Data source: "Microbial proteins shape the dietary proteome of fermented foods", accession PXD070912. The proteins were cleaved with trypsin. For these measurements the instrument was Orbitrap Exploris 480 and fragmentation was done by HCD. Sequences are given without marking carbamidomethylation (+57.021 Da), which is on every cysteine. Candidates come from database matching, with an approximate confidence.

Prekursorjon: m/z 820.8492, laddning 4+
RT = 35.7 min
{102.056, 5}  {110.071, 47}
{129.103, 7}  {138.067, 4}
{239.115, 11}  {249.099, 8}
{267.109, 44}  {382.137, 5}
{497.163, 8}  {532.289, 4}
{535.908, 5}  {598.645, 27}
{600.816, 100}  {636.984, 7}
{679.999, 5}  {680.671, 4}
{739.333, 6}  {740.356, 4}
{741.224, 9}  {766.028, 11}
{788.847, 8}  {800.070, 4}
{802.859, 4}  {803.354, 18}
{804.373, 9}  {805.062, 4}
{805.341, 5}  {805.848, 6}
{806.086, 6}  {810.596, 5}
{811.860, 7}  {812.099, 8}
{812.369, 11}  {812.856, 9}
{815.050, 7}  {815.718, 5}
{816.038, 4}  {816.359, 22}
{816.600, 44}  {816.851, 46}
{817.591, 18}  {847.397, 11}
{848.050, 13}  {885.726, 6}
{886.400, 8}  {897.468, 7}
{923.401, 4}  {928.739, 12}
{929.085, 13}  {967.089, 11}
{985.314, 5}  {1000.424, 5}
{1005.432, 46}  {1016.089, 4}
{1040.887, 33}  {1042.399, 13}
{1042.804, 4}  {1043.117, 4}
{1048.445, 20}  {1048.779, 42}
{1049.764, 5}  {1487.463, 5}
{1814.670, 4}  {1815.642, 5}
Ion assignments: y10^2+ at 600.816 | immonium H at 110.071 | y25^3+ at 1005.432 | precursor-17^4+ M+1 at 816.851 | b2 at 267.109 | precursor-17^4+ at 816.600 | y26^3+ M+1 at 1048.779 | b17^2+ at 1040.887 | y15^3+ at 598.645 | precursor-18^4+ at 816.359 | y26^3+ at 1048.445 | y23^3+ at 928.739 | y21^3+ at 847.397 | y24^3+ at 967.089 | y19^3+ at 766.028 | a2 at 239.115 | y20^3+ at 804.373 | b6 at 741.224 | b4 at 497.163 | b2-18 at 249.099 | y16^3+ at 636.984 | y15^2+ at 897.468 | y22^3+ at 885.726 | b3 at 382.137 | immonium E at 102.056 | b12 at 1487.463 | y17^3+ at 679.999 | b8 at 985.314 | y9^2+ at 532.289
Peptide matches:
1. HEDDEDEDEEEDQPRPDHPPQRPSRPE 99%
Chemical formula: C132H194N42O57 | Calculated mass: 3279.3573 Da | Mass error: +3.2 ppm | Explained intensity: 72% | Bonds covered: 13 of 26